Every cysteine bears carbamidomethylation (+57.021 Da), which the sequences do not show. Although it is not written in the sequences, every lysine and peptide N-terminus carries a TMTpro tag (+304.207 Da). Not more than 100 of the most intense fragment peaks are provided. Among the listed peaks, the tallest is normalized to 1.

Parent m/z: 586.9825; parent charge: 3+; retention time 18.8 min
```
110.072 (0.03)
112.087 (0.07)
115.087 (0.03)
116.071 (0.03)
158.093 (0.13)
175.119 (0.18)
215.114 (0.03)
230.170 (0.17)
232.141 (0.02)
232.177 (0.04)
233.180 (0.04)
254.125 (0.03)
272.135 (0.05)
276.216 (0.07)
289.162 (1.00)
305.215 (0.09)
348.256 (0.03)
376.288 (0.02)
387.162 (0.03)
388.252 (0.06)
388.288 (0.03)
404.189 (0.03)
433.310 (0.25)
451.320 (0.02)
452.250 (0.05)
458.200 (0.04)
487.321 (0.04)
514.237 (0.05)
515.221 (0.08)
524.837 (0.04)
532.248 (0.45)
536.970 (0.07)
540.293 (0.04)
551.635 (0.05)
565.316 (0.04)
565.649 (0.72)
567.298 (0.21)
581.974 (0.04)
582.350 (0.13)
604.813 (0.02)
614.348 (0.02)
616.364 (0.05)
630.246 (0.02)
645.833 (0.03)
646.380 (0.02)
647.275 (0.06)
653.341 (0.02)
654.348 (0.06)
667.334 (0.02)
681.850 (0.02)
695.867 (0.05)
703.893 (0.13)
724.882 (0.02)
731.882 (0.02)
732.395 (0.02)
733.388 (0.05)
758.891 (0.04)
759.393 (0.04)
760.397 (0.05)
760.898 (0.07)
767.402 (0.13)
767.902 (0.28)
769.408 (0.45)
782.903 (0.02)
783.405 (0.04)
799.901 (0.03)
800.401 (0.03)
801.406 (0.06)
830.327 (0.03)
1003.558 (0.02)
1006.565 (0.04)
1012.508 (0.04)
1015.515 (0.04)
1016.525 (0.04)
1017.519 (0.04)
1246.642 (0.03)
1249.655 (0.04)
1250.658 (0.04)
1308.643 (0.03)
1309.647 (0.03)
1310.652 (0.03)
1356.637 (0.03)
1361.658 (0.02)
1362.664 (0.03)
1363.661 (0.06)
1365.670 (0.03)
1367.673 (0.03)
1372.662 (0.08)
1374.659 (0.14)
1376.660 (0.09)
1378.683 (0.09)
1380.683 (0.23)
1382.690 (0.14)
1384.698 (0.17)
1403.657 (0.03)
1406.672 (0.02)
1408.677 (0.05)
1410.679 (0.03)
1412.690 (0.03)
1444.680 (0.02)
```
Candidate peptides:
1) M[+15.9949]VEKDQDGGR - high
PTMs: oxidation on M1
Formula: C60[13C]14H125N17[15N]4O25S
Calculated monoisotopic mass: 1757.9227 Da
Mass error: +1.7 ppm
Backbone bonds with an ion: 9 of 9
Labelled peaks: 112.087 imm. R-NH3 | 158.093 y1-NH3 | 175.119 y1 | 215.114 y2-NH3 | 232.141 y2 | 272.135 y3-NH3 | 289.162 y3 | 305.215 cleaved tag | 387.162 y4-NH3 | 404.189 y4 | 452.250 b1 | 487.321 b2-CH4SO | 514.237 y5-H2O | 515.221 y5-NH3 | 532.248 y5 | 540.293 y7^2 | 565.649 p-CH4SO^3 | 604.813 y8^2 | 614.348 b5^2 | 616.364 b3-CH4SO | 630.246 y6-NH3 | 645.833 y9-NH3^2 | 647.275 y6 | 654.348 y9^2

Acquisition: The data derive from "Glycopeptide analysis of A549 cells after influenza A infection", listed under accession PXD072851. Recorded for this sample: organism: Homo sapiens; influenza A virus; strain: A549; material: cells; fraction: F13. Peptides were generated by digestion with trypsin. Fragmentation by HCD.